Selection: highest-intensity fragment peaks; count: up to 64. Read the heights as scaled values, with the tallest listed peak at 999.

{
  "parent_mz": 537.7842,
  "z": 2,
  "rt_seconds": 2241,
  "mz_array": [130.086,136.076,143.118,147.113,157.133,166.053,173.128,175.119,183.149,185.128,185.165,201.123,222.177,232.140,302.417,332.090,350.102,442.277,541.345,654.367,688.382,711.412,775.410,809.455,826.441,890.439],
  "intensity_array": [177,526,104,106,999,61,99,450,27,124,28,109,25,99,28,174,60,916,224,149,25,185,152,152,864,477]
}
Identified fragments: 175.12 is y1 +R, 232.14 is y2 +G, 541.35 is y5 +IPV, 688.38 is y6 +M(ox), 775.41 is y7 +S, 890.44 is y8 +D, 185.13 is b2 +AI, 711.41 is y7-CH4SO, 826.44 is y8-CH4SO, 157.13 is a2, 332.09 is int. DSM(ox)-H2O, 350.10 is int. DSM(ox)
Match: AIDSM(ox)IPVGR
Reliability: 99%
Close rivals: n/a
Modifications: oxidation on M5
Precursor mass error: -0.1 ppm
Explained intensity: 60%
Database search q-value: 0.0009
Neutral mass: 1073.554 Da

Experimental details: Proteolytic enzyme: trypsin. The instrument used was Q Exactive.